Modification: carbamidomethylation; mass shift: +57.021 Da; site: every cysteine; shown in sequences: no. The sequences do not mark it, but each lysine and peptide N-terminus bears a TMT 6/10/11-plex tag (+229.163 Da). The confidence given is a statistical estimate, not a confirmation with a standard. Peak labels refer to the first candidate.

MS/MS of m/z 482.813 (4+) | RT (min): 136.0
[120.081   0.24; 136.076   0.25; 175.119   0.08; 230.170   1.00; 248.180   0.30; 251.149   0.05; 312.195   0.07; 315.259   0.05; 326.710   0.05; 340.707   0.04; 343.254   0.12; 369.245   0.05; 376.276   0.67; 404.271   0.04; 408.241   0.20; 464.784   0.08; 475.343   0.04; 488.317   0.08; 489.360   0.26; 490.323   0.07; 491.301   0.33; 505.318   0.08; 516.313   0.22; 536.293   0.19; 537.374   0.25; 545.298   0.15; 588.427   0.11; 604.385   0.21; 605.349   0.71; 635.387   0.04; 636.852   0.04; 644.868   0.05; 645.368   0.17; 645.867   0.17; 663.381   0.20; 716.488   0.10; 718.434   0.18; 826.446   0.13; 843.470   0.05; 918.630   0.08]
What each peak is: 376.28 -> y1 +K, 489.36 -> y2 +L, 588.43 -> y3 +V, 716.49 -> y4 +Q, 537.37 -> y5 2+ +K, 404.27 -> y6 3+ +H, 343.25 -> b1 +L, 490.32 -> b2 +F, 605.35 -> b3 +D, 718.43 -> b4 +I, 315.26 -> a1, 120.08 -> immonium F, 230.17 -> intact tag
Matches:
1) LFDIHKQVLK, probability 99%
Chemical formula: C83[13C]12H157N18[15N]3O20
Bond coverage: 9 of 9
Protein match: Glutathione synthetase (GSS, P48637)
Protein's organism: Homo sapiens
Neutral mass: 1927.223 Da
Residues the ladder does not order: none

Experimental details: Origin (species): Homo sapiens. Sample conditions: material: lung tissue; clinical group: never-smoker lung adenocarcinoma without EGFR or ALK alteration; extract: tryptic peptides, high-pH reversed-phase fraction, global proteome; fraction: 4. Enzyme: trypsin. Fragmentation was carried out by HCD, with Q Exactive as the instrument.